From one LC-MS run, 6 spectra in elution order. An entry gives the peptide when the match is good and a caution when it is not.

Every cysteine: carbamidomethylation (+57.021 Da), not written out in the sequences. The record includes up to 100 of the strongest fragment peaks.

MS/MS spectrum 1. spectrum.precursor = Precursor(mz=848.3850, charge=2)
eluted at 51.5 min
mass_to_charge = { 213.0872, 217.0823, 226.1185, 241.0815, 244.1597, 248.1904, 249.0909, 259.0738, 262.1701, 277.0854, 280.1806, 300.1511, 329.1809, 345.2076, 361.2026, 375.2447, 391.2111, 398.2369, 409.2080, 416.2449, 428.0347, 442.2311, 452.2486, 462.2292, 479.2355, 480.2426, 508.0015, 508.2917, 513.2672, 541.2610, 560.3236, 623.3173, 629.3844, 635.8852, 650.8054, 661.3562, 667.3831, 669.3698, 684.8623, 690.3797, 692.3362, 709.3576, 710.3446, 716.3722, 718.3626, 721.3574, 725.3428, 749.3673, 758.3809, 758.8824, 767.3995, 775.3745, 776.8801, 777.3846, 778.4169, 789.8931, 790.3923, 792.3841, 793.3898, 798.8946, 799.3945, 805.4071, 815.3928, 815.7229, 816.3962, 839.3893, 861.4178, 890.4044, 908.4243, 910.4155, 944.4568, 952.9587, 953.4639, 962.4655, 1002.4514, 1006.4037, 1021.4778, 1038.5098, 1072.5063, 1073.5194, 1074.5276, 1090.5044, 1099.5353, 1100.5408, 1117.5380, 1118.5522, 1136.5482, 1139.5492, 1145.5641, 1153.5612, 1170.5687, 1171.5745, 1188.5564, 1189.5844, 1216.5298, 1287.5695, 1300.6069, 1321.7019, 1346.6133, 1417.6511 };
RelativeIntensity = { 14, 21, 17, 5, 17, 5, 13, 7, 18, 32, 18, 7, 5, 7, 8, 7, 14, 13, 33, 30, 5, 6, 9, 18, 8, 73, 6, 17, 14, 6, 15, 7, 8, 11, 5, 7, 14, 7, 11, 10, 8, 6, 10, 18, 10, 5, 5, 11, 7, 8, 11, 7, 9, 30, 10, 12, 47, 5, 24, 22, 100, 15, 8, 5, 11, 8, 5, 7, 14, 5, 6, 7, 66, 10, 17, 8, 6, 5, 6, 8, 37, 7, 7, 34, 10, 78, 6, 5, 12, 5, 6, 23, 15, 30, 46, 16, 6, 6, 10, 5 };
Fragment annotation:
- 280.18: y2 +EK(+4)
- 508.29: y4 +VE
- 623.32: y5 +D
- 1216.53: y10
- 710.34: y12(2+) +K(+4)A
- 277.09: b2 +M(ox)E
- 409.21: b3 +K(+4)
- 480.24: b4 +A
- 690.38: b6 +PI
- 805.41: b7 +D
- 262.17: y2-18
- 391.21: y3-18
- 692.34: y6-98
- 793.39: y7-98
- 1118.55: y10-98
- 1321.70: y12-98
- 661.36: y12-98(2+)
- 213.09: b2-64
- 259.07: b2-18
- 345.21: b3-64
- 416.24: b4-64
- 462.23: b4-18
- 1090.50: b10-98
- 249.09: a2
- 452.25: a4
- 799.39: p-98(2+)
- 217.08: internal DT
Call: M(ox)EK(+4)APIDTS(ph)DVEEK(+4)
Reliability: highly likely
Other candidates: M(ox)EK(+4)APIDT(ph)SDVEEK(+4) (less likely)

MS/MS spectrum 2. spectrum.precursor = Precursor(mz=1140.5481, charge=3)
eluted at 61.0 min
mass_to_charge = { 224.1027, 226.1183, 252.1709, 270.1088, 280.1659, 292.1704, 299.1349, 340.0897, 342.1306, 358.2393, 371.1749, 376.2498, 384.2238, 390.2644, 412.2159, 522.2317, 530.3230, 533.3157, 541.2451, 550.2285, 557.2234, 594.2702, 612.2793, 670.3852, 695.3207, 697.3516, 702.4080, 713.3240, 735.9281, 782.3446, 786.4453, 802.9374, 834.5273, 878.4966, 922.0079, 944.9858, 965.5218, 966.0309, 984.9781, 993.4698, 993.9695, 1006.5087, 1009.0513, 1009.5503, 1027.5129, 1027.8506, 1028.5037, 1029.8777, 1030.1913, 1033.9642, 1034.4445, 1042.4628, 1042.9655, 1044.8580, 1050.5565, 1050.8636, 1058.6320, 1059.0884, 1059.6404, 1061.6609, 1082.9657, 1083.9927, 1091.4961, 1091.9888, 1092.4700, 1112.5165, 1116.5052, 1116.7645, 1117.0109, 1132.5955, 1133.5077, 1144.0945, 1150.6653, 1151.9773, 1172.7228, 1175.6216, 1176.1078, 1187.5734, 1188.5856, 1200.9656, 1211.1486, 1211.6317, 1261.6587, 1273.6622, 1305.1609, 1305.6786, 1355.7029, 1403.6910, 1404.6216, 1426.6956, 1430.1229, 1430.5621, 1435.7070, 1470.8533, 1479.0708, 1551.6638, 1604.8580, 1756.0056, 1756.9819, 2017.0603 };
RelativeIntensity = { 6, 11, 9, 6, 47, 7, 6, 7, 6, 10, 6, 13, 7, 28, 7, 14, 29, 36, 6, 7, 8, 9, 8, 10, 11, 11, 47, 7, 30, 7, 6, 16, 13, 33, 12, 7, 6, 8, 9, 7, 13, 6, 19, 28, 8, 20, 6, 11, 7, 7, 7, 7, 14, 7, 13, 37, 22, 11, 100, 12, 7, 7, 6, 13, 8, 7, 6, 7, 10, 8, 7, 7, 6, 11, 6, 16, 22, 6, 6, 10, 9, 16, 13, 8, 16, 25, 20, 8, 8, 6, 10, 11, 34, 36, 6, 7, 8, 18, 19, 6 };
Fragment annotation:
- 390.26: y4
- 702.41: y7 +PSQ
- 834.53: y8 +K(+4)
- 1059.64: y10 +PQ
- 530.32: y10(2+)
- 1172.72: y11 +I
- 1470.85: y14 +PSN
- 735.93: y14(2+)
- 786.45: y15(2+) +T
- 1756.01: y17 +PS
- 878.50: y17(2+)
- 922.01: y18(2+) +S
- 965.52: y19(2+) +S
- 2017.06: y20 +S
- 1009.05: y20(2+)
- 1175.62: y23(2+) +SM(ox)V
- 1211.15: y24(2+) +A
- 1261.66: y25(2+) +T
- 1305.16: y26(2+) +S
- 1355.70: y27(2+) +T
- 1435.71: y28(2+) +C
- 1027.51: y30(3+) +PL
- 340.09: b3 +ATS(ph)
- 550.23: b5 +PL
- 1426.70: y28-18(2+)
- 612.28: b6-98
- 713.32: b7-98
- 522.23: a5
- 299.13: internal PSN
- 358.24: internal PQK(+4)
- 371.17: internal PLC
- 412.22: internal PSNI
- 670.39: internal PQK(+4)PSQ
- 966.03: y19(2+) 13C
- 1009.55: y20(2+) 13C
- 1027.85: y30(3+) 13C
Call: ATS(ph)PLCTSTASM(ox)VSSSPSTPSNIPQK(+4)PSQPAAK(+4)
Reliability: highly likely
Other candidates: AT(ph)SPLCTSTASM(ox)VSSSPSTPSNIPQK(+4)PSQPAAK(+4) (less likely)

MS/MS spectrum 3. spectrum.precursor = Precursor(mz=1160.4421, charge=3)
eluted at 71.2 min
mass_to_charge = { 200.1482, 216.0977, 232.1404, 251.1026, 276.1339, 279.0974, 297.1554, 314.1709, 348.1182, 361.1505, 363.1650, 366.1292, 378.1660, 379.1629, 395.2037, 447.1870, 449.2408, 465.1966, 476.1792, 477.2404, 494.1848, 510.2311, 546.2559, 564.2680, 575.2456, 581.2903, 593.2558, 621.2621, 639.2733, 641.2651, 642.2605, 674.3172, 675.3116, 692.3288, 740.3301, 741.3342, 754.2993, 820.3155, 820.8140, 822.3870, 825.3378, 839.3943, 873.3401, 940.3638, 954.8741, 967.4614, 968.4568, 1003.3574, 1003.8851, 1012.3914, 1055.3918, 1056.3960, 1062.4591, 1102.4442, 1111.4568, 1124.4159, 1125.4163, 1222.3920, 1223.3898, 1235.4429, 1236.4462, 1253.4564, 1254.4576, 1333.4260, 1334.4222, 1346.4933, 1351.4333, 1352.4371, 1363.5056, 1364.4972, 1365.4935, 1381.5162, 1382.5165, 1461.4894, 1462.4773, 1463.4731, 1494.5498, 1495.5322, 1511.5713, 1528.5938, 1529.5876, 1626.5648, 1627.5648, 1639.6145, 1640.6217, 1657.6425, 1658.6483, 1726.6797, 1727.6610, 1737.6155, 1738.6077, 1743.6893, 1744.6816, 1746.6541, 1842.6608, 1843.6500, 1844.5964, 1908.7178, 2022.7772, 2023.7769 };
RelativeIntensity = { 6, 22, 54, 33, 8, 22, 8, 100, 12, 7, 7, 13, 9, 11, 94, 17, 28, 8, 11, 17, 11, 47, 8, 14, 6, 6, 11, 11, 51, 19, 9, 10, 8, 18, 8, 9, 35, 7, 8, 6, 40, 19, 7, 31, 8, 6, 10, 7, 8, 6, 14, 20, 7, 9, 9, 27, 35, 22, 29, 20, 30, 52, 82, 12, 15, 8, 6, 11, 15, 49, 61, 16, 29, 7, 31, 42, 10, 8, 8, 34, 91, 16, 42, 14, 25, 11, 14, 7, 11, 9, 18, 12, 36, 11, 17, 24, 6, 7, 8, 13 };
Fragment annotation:
- 1529.59: y13
- 1124.42: y20(2+)
- 1253.46: y22(2+) +EE
- 1102.44: b9
- 1382.52: b24(2+)
- 546.26: y5-98
- 1511.57: y13-18
- 1626.56: y14-18
- 1627.56: y14-17
Call: EDLEDLEEEEVSDMGNDDPEMGERAENS(ph)SK isolated at M+1
Reliability: less likely
Other candidates: EDLEDLEEEEVSDMGNDDPEMGERAENSS(ph)K isolated at M+1 (less likely)

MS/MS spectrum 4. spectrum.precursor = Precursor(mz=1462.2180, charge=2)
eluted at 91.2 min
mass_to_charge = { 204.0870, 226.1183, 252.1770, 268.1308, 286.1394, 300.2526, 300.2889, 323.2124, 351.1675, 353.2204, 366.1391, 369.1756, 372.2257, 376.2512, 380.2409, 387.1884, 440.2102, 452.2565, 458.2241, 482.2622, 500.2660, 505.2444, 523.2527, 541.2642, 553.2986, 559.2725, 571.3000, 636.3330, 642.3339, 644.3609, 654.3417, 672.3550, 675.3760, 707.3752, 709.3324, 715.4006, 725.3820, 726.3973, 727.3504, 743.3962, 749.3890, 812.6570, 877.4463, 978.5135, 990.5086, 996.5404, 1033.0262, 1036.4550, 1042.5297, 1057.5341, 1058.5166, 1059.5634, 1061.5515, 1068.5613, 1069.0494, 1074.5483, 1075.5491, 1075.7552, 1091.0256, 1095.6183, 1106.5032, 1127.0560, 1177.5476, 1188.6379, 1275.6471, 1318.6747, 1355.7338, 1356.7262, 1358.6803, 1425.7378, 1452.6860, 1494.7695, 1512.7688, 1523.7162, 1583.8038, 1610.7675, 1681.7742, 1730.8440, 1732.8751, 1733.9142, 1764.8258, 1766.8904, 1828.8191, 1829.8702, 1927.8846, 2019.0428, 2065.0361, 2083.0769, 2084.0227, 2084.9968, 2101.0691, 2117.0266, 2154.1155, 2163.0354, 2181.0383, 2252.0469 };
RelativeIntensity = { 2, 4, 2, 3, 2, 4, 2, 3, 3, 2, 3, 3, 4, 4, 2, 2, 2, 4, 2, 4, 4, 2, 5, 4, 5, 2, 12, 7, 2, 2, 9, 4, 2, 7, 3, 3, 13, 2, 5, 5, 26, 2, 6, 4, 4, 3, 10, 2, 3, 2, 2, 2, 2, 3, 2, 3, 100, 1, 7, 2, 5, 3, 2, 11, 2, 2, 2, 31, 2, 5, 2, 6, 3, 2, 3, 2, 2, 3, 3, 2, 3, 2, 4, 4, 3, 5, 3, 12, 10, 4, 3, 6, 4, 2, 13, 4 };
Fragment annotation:
- 252.18: y2 +AR(+6)
- 323.21: y3 +A
- 452.26: y4 +E
- 749.39: y7 +PAE
- 877.45: y8 +Q
- 978.51: y9 +T
- 1075.55: y10 +P
- 1188.64: y11 +L
- 1356.73: y13 +PA
- 1523.72: y14 +S(ph)
- 1610.77: y15 +S
- 1681.77: y16 +A
- 1828.82: y17 +M(ox)
- 1927.88: y18 +V
- 2084.02: y20 +GV
- 2181.04: y21 +P
- 1091.03: y21(2+)
- 2252.05: y22 +A
- 458.22: b5
- 559.27: b6 +T
- 672.36: b7 +I
- 743.40: b8 +A
- 996.54: b11 +PGV
- 1095.62: b12 +V
- 1057.53: y10-18
- 1058.52: y10-17
- 1425.74: y14-98
- 1512.77: y15-98
- 1583.80: y16-98
- 1730.84: y17-98
- 1764.83: y17-64
- 2083.08: y21-98
- 2117.03: y21-64
- 2163.04: y21-18
- 2154.12: y22-98
- 440.21: b5-18
- 541.26: b6-18
- 654.34: b7-18
- 725.38: b8-18
- 644.36: a7
- 715.40: a8
- 226.12: internal QP
- 268.13: internal PTS-18
- 286.14: internal PTS
- 353.22: internal PGVV
- 387.19: internal PTST
Call: TAPTSTIAPGVVM(ox)ASS(ph)PALPTQPAEEAAR(+6)
Reliability: almost certain

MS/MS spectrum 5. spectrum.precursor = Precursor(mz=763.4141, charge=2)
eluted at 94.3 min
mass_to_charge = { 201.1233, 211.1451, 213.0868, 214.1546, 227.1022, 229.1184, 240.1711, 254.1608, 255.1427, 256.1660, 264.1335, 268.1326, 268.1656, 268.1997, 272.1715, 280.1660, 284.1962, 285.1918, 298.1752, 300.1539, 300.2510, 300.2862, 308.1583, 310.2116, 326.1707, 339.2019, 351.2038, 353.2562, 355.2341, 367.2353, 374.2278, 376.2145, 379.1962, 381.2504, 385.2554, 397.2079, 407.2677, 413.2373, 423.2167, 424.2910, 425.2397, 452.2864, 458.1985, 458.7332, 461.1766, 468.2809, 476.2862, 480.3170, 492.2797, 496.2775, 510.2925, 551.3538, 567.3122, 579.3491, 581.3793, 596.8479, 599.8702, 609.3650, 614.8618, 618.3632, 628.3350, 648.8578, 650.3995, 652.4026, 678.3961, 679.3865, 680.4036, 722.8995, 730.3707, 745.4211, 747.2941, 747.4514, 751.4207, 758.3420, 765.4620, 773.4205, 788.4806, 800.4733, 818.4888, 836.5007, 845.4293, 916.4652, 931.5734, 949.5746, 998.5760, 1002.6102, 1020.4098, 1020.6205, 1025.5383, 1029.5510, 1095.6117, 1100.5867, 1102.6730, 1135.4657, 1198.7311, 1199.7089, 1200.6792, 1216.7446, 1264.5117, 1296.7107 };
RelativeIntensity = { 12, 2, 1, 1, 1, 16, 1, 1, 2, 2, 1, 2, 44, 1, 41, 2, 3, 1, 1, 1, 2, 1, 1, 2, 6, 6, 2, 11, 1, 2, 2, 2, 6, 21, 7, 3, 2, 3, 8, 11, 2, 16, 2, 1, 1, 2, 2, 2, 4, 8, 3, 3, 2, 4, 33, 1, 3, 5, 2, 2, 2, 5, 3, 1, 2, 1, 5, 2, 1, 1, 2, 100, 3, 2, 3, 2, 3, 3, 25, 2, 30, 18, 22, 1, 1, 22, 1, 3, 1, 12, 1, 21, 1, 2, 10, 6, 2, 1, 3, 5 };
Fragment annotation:
- 272.17: y2 +PR
- 385.26: y3 +I
- 581.38: y5 +PV
- 845.43: y7 +PS(ph)
- 423.22: y7(2+)
- 916.47: y8 +A
- 458.73: y8(2+)
- 1029.55: y9 +L
- 1100.59: y10 +A
- 1296.71: y12 +PV
- 648.86: y12(2+)
- 229.12: b2 +VE
- 326.17: b3 +P
- 425.24: b4 +V
- 496.28: b5 +A
- 609.37: b6 +L
- 680.40: b7 +A
- 254.16: y2-18
- 255.14: y2-17
- 650.40: y6-98
- 730.37: y6-18
- 747.45: y7-98
- 374.23: y7-98(2+)
- 818.49: y8-98
- 931.57: y9-98
- 1002.61: y10-98
- 1198.73: y12-98
- 599.87: y12-98(2+)
- 308.16: b3-18
- 201.12: a2
- 298.18: a3
- 468.28: a5
- 652.40: a7
- 211.15: internal IP
- 227.10: internal EP
- 256.17: internal ALA
- 268.17: internal PVA
- 284.20: internal VAL
- 310.21: internal PVI
- 355.23: internal VALA
- 381.25: internal PVAL
- 397.21: internal EPVA
- 407.27: internal PVIP
- 452.29: internal PVALA
- 461.18: internal PS(ph)PV
Call: VEPVALAPS(ph)PVIPR isolated at M+1
Reliability: almost certain

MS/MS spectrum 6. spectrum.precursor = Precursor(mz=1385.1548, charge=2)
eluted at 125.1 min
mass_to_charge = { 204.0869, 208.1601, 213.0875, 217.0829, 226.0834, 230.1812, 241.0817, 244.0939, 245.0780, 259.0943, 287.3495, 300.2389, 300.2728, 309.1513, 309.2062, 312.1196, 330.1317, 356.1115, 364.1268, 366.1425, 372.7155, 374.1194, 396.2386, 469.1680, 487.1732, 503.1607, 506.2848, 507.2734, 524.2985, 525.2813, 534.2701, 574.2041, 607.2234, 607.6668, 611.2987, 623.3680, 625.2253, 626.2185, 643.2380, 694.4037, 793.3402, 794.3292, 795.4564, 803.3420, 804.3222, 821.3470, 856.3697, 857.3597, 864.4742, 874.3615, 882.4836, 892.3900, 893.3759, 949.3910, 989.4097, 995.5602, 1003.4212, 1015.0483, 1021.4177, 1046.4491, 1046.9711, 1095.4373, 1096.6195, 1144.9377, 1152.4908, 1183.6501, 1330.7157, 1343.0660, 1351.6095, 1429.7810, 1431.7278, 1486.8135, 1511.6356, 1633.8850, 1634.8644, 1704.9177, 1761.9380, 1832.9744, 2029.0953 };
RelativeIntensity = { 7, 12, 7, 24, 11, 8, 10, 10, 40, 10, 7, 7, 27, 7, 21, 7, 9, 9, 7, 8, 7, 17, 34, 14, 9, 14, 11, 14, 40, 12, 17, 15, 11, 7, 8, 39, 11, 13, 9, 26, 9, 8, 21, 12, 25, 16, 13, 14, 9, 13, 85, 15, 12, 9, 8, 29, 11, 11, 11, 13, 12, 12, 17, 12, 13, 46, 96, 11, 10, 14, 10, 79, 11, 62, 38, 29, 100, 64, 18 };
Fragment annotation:
- 208.16: y2 +GK(+4)
- 309.21: y3 +T
- 396.24: y4 +S
- 524.30: y5 +Q
- 623.37: y6 +V
- 694.40: y7 +A
- 795.46: y8 +T
- 882.48: y9 +S
- 995.56: y10 +I
- 1096.62: y11 +T
- 1183.65: y12 +S
- 1330.72: y13 +F
- 1429.78: y14 +V
- 1486.81: y15 +G
- 1633.89: y16 +F
- 1704.92: y17 +A
- 1761.94: y18 +G
- 1832.97: y19 +A
- 2029.10: y21 +PV
- 1015.05: y21(2+)
- 244.09: b2 +EN
- 487.17: b4 +EN
- 574.20: b5 +S
- 506.28: y5-18
- 507.27: y5-17
- 864.47: y9-18
- 226.08: b2-18
- 356.11: b3-17
- 469.17: b4-18
- 643.24: b6-98
- 364.13: internal S(ph)PV
Call: ENENSS(ph)PVAGAFGVFSTISTAVQSTGK(+4)
Reliability: highly likely
Other candidates: ENENS(ph)SPVAGAFGVFSTISTAVQSTGK(+4) (less likely)

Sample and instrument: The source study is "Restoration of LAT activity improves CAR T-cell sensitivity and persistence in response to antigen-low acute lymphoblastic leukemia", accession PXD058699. In terms of species, the sample is from Homo sapiens. Experimental condition: strain: Jurkat (CD22BBz CAR clone) co-incubated with NALM6; material: cells; time: 15 min co-incubation; extract: phosphopeptides (TiO2 and Fe-NTA enrichment); fraction: high pH fraction 5. Digestion of the proteins employed trypsin. Instrument and fragmentation method: Q Exactive HF-X, HCD.